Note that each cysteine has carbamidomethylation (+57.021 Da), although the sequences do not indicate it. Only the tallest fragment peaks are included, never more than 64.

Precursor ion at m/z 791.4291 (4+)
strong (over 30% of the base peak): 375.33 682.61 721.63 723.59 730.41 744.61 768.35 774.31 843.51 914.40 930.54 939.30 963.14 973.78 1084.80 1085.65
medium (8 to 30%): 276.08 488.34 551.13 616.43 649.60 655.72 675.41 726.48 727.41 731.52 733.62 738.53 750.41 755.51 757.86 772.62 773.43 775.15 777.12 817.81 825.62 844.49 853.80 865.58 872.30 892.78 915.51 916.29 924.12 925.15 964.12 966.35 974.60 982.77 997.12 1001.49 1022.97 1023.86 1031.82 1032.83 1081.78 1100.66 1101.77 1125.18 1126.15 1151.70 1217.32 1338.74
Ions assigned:
276.08  y2 +TR
375.33  y3 +V
488.34  y4 +L
616.43  y5 +Q
730.41  y6 +N
843.51  y7 +I
914.40  y8 +A
1001.49  y9 +S
1100.66  y10 +V
817.81  b16(2+)
939.30  b18(2+) +IE
982.77  b19(2+) +S
1081.78  b21(2+) +VV
1125.18  b22(2+) +S
1217.32  b24(2+) +AI
744.61  b15-H2O(2+)
865.58  b17-H2O(2+)
1151.70  b23-H2O(2+)
731.52  y6 iso1
844.49  y7 iso1
915.51  y8 iso1
1101.77  y10 iso1
Best candidate: TADNLAPIAIHSSTLEIESVVSAINQLVTR - strong
Modified residues: none; Calculated mass: 3161.6932 Da; Precursor mass error: -1.9 ppm; Explained intensity: 35%; Backbone bonds with an ion: 12 of 29; Precursor neutral mass: 3161.687 Da; Order not shown by the fragments: T1-E16, I17-E18, T29-R30

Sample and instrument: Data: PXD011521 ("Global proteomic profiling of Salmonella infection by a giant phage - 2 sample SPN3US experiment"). Protein digestion was performed with trypsin. The instrument was LTQ Orbitrap Velos. Fragment tolerance: 0.5 m/z.